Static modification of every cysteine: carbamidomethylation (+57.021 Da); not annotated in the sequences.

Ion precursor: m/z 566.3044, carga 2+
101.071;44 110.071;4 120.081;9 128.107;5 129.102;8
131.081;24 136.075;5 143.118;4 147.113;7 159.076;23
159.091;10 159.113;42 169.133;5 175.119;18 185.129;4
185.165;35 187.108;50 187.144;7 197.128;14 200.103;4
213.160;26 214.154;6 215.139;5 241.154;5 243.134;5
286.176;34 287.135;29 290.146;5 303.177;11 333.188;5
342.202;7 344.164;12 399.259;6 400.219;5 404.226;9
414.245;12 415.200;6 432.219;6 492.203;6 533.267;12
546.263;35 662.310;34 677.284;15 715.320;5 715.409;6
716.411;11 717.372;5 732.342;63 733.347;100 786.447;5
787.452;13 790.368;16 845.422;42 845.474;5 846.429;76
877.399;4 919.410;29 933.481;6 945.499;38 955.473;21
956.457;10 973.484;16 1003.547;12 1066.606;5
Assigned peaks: y1+ +R (175.119), y3+ +AS (333.188), y4+ +A (404.226), y5+ +E (533.267), y6+ +E (662.310), y7+ +A (733.347), y8+ +L (846.429), y9+ +V (945.499), b2+ +SV (187.108), b3+ +V (286.176), b4+ +L (399.259), a2+ (159.113)
Ranked matches:
#1 SVVLAEEAASR, 99%
Modifications: none; Elemental formula: C47H82N14O18; Share of listed intensity explained: 38%; Backbone bonds with an ion: 8 of 10; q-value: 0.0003; Order not fixed by the main ion series: S1-V2, A9-S10

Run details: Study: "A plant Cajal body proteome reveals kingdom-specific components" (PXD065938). Material from Nicotiana benthamiana was analysed. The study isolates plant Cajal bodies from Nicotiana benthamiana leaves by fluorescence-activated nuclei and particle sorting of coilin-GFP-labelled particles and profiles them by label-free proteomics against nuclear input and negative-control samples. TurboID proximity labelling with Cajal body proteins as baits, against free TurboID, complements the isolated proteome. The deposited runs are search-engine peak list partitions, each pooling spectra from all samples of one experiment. Conditions of this sample: material: leaf nuclear fractions and isolated Cajal bodies; extract: fluorescence-activated sorted nuclei and particles, crosslink reversed; method: label-free, Orbitrap Exploris 480, top20 HCD; pooled peak list. Digestion was done with trypsin. These are deconvoluted peaks, so an ion of higher charge, the precursor included, can appear at its 1+ m/z.